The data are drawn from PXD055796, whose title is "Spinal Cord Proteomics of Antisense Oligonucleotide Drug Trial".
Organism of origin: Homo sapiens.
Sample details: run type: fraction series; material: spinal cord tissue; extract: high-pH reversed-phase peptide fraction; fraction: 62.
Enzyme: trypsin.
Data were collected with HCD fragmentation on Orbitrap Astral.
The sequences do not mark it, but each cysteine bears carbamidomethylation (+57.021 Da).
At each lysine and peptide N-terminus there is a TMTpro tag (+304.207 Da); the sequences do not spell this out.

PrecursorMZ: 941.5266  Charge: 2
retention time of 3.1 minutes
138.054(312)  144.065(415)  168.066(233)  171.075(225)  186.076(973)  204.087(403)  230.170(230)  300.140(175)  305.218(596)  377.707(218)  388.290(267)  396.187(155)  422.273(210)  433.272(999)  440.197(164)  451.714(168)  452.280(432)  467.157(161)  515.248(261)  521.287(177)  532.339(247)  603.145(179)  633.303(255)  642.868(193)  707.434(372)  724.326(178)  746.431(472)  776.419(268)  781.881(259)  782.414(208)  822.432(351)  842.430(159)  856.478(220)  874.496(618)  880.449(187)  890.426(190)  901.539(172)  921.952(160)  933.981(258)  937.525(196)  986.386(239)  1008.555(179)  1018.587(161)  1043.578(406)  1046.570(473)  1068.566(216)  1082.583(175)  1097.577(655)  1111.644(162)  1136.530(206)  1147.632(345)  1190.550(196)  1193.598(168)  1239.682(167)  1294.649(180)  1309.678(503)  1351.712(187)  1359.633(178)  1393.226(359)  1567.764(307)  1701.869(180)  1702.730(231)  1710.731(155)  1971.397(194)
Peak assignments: y4 (707.434) | y6 +TE (937.525) | y7 +A (1008.555) | b1 +Q (433.272) | b2 +V (532.339) | b4 +VD (746.431) | b5 +Q (874.496) | b7 +AT (1046.570) | b5-H2O (856.478) | a7 (1018.587)
Ranking: {"QVVDQATEAGQK": 0.99}
Modified residues: only the fixed ones
Matched intensity: 22%
Taxon: Homo sapiens
Observed mass: 1881.039 Da
Peptide ends: one end was not made by the enzyme
Order taken from the database: V3-D4, A9-K12